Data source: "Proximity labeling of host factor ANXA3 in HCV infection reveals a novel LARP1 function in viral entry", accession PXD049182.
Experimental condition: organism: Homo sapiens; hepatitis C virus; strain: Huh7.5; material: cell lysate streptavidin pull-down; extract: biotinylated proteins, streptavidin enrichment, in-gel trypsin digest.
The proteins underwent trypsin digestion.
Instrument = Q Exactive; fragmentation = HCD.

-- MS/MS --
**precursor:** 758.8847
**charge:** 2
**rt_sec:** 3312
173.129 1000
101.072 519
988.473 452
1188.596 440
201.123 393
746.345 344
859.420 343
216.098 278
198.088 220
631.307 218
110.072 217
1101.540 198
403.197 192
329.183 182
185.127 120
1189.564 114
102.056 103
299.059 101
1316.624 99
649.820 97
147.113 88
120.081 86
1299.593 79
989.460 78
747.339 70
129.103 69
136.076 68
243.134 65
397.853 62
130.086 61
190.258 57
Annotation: 185.127 = y1; 403.197 = y3; 631.307 = y5; 746.345 = y6; 859.420 = y7; 988.473 = y8; 1101.540 = y9; 1188.596 = y10; 1316.624 = y11; 201.123 = b2; 329.183 = b3; 1299.593 = y11-NH3; 649.820 = y11-H2O^2; 173.129 = a2; 198.088 = internal QS-H2O; 216.098 = internal QS; 243.134 = internal LE; 101.072 = imm Q; 102.056 = imm E
First choice: TVQSLEIDLDSMR[+10.0083], very strong
Modified residues: a heavy SILAC label on R13
Chemical formula: C56[13C]6H107N13[15N]4O24S
Theoretical neutral mass: 1515.7478 Da
Precursor mass error: +4.6 ppm
Share of listed intensity explained: 83%
Bonds covered: 9 of 12
Source protein: Keratin, type I cytoskeletal 18 (KRT18, P05783)
Location: 302-314
Neutral mass: 1515.755 Da